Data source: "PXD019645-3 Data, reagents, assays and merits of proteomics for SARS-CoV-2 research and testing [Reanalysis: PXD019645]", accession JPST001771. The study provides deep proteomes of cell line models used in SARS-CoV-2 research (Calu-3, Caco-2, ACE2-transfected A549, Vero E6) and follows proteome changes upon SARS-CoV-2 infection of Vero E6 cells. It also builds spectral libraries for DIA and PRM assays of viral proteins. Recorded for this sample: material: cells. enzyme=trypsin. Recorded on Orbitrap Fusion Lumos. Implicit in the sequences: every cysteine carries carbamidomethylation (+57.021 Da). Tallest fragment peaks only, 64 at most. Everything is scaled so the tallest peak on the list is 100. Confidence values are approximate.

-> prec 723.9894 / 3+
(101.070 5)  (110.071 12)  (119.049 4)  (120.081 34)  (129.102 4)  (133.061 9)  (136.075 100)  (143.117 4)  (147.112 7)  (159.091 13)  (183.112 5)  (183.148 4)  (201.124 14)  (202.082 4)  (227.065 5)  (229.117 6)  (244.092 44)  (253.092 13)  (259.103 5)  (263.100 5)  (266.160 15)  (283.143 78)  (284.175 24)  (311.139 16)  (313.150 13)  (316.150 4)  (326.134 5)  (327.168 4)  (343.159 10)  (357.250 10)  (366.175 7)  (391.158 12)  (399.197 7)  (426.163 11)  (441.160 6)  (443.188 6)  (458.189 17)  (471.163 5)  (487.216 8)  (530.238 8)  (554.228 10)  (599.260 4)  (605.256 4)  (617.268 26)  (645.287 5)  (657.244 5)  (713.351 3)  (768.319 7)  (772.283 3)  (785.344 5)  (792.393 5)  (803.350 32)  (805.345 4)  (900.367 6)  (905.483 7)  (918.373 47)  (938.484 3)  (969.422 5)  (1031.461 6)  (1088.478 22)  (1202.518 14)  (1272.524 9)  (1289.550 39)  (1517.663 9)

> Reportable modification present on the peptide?
None to report.

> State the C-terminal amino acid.
Residue: lysine (K).

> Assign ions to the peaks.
{"imm(Q)": 101.070, "imm(H)": 110.071, "imm(F)": 120.081, "y1-H2O": 129.102, "imm(Y)": 136.075, "y1": 147.112, "imm(W)": 159.091, "int IS-H2O": 183.112, "int IS": 201.124, "int SN": 202.082, "int DI": 229.117, "int DQ": 244.092, "int DH": 253.092, "int SNG": 259.103, "int FD": 263.100, "y2-H2O": 266.160, "a2": 283.143, "y2": 284.175, "b2": 311.139, "int DIS": 316.150, "int DQV": 343.159, "int FDQ": 391.158, "y3": 399.197, "b3": 426.163, "int DQVD": 458.189, "int SMDH": 471.163, "y4": 530.238, "b4": 554.228, "y5-H2O": 599.260, "y5": 617.268, "y11 2+": 645.287, "b6": 768.319, "y6-H2O": 785.344, "y6": 803.350, "y7-H2O": 900.367, "y7": 918.373, "y8": 1031.461, "y9": 1088.478, "y10": 1202.518, "y11-NH3": 1272.524, "y11": 1289.550, "y13": 1517.663}

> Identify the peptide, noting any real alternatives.
YFDQVDISNGLDWSMDHK
Match confidence: 0.99

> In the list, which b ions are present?
b2, b3, b4 and b6.

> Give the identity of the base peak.
The ion imm(Y) gives the peak at m/z 136.075; it corresponds to the immonium ion of tyrosine.

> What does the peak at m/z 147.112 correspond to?
Identity of m/z 147.112: y1 - the last residue (K), charge 1+.